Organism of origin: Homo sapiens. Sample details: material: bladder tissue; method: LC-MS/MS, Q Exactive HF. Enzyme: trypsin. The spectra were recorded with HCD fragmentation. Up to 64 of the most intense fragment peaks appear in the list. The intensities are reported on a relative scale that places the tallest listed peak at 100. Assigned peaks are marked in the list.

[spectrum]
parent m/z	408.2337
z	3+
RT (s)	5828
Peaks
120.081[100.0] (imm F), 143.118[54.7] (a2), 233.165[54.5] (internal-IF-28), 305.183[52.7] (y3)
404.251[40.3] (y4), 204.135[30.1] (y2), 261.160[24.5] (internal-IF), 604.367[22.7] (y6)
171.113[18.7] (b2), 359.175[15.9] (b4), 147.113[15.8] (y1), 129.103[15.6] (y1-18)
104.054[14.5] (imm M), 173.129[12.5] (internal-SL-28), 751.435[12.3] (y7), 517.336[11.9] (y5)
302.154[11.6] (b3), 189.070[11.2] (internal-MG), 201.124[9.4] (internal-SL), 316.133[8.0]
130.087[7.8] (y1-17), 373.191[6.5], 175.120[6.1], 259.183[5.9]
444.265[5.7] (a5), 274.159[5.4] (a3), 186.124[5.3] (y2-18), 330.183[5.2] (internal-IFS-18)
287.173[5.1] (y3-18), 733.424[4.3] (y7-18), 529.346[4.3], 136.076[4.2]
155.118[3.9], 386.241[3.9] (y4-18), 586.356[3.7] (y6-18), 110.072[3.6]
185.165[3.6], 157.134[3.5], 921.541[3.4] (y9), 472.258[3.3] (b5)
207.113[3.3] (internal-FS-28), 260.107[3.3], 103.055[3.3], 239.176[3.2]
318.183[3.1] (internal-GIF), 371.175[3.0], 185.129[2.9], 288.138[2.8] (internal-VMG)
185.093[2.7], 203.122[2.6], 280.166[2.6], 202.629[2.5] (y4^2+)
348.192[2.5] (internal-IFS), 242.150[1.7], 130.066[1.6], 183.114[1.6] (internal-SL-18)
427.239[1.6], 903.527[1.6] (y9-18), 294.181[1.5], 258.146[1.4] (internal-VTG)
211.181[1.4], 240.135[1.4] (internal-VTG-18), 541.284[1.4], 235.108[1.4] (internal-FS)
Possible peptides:
#1 AVMGIFSLVTGK 0.99
Calculated mass: 1221.6791 Da | Stretches of unproven order: A1-V2